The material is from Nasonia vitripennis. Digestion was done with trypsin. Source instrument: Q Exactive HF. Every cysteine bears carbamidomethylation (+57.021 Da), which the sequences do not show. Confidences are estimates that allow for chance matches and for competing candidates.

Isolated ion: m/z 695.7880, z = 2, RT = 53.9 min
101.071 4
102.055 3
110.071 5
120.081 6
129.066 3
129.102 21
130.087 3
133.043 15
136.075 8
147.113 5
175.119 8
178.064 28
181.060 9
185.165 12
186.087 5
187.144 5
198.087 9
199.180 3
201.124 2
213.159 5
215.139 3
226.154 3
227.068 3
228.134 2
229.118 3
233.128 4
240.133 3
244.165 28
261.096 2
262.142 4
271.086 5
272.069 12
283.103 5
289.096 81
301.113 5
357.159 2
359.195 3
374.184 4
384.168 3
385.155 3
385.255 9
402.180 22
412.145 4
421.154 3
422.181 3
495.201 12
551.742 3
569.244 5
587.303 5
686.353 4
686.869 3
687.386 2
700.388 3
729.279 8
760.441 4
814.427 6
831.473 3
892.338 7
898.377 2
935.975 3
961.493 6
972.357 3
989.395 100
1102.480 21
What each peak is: 175.12 y1 +R, 422.18 y3 +CS, 569.24 y4 +F, 729.28 y5 +C, 892.34 y6 +Y, 989.40 y7 +P, 495.20 y7^2, 1102.48 y8 +L, 551.74 y8^2, 289.10 b2 +CQ, 402.18 b3 +L, 271.09 b2-18, 272.07 b2-17, 384.17 b3-18, 385.16 b3-17, 133.04 a1, 374.18 a3, 421.15 internal PYC, 101.07 Q immonium, 120.08 F immonium, 136.08 Y immonium
Likeliest peptide: CQLPYCFCSR - 0.99
PTMs: only the fixed ones
Formula: C58H87N17O17S3
Monoisotopic mass: 1389.5628 Da
Error: -1.0 ppm
Intensity explained: 58%
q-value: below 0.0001
Source protein: Chitin-binding type-2 domain-containing protein (100123586, A0A7M7G9E5)
Taxon: Nasonia vitripennis
Neutral mass: 1389.561 Da